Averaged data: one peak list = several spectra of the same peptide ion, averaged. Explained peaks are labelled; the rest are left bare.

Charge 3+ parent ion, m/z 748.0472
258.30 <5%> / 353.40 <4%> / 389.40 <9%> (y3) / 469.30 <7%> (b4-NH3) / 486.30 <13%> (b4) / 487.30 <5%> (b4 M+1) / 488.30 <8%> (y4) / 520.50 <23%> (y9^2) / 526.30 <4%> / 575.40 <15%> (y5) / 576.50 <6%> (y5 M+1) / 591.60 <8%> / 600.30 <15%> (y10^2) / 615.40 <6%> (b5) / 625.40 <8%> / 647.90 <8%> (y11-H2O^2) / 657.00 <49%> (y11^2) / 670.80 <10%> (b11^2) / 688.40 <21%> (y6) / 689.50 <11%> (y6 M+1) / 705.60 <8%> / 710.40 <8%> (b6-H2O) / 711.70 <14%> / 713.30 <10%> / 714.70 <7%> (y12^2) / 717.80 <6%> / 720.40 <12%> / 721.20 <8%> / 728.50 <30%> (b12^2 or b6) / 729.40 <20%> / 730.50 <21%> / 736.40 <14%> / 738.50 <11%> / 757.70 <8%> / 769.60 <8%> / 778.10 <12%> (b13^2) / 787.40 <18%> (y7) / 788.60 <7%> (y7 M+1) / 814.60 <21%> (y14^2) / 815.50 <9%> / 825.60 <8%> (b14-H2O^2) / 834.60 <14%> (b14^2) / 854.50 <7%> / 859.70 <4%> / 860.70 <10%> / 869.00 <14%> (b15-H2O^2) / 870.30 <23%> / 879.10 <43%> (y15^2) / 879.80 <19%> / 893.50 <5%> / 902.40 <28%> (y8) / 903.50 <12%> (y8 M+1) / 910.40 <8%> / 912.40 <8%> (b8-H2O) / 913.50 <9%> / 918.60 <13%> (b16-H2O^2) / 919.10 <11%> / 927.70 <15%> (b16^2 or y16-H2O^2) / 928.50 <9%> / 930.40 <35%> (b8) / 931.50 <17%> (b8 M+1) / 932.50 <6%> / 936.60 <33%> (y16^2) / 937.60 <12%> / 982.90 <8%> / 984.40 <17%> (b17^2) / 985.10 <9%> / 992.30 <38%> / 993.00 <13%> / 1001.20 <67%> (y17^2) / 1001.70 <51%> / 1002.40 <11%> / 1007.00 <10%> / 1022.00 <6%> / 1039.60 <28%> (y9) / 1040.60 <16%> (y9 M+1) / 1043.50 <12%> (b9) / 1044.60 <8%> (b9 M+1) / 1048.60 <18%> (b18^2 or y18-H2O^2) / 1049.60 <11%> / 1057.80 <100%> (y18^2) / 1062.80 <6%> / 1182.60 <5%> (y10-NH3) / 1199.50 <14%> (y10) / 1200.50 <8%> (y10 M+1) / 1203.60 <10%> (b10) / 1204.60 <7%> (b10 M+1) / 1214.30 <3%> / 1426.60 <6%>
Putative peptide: KIEDELSDIC(cam)HDVLSVLEK
Match confidence: very strong, 99%
Runners-up: none
PTMs: carbamidomethylation on C10
Formula: C96H160N24O35S
Calculated monoisotopic mass: 2241.1199 Da
Intensity explained: 64%
Backbone bonds with an ion: 16 of 18
Protein match: Checkpoint signal transducer rad25 (rad25, P42657)

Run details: The sample was obtained from Schizosaccharomyces pombe. Peptides were fragmented with CID. Fragment m/z values are accurate only to about 0.5.